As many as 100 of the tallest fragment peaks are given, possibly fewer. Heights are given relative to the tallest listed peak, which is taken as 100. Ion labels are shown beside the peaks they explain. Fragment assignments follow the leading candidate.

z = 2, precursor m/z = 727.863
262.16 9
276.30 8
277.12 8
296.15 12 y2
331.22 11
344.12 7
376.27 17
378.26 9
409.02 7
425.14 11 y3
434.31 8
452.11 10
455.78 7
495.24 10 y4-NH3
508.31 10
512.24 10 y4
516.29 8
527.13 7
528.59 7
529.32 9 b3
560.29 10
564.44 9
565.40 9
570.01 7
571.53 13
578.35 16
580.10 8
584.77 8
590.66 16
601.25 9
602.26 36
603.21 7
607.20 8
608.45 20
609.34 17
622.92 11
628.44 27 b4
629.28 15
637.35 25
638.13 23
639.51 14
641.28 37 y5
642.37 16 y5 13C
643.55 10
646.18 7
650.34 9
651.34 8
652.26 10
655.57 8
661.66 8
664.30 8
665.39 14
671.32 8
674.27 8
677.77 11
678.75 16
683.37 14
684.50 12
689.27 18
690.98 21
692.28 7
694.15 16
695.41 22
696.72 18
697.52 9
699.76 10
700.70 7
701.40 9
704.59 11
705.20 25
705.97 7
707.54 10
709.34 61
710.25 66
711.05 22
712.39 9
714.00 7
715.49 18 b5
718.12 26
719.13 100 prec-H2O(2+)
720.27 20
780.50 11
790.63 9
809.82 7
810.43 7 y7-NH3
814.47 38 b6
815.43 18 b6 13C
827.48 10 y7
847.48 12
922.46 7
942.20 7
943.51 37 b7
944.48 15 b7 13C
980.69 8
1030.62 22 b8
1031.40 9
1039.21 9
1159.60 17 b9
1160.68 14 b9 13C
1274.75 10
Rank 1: [+229.1629]-LGEVSVESENY 0.99
Modifications: a TMT 6/10/11-plex tag on the N-terminus | Elemental formula: C60[13C]4H100N13[15N]O24 | Calculated mass: 1453.7139 Da | Explained intensity: 29% | Backbone bonds with an ion: 7 of 10 | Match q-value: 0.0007 | From protein: Nuclear autoantigenic sperm protein (NASP, P49321) | Protein positions: 548-558 | Taxon: Homo sapiens | Precursor neutral mass: 1453.711 Da | Order not fixed by the main ion series: L1-E3, N10-Y11

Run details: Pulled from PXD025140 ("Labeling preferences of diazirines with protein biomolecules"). Organism of origin: Homo sapiens. Experimental condition: strain: SK-N-SH; material: cells; extract: streptavidin enrichment of probe-labelled proteins, tryptic peptides; fraction: fraction 1. The digest was prepared with trypsin. Acquisition details: instrument Orbitrap Fusion, fragmentation CID. Expect fragment mass errors of up to 0.5 m/z.